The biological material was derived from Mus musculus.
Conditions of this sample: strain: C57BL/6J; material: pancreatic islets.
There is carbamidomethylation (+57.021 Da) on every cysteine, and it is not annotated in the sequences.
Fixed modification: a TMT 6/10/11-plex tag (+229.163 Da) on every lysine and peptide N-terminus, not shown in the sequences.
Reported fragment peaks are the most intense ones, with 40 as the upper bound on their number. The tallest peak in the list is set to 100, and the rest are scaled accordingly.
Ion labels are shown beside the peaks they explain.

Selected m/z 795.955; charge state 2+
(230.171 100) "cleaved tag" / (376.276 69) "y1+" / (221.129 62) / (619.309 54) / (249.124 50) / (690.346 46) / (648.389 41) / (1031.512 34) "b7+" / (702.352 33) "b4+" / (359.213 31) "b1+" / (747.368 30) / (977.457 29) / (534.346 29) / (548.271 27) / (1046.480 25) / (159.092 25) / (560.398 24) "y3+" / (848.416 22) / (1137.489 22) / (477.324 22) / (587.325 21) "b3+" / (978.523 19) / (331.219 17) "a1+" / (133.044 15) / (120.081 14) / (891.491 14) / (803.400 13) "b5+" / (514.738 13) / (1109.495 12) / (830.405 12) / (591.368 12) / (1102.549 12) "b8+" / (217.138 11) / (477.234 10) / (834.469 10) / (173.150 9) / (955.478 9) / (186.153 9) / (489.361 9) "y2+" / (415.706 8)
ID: Q(+0.98)LN(+0.98)DTLDAIK
Estimated confidence: 0.99
Calculated monoisotopic mass: 1589.8918 Da | Share of listed intensity explained: 35% | Protein's organism: Mus musculus | Residues the ladder does not order: L2-N3, L6-D7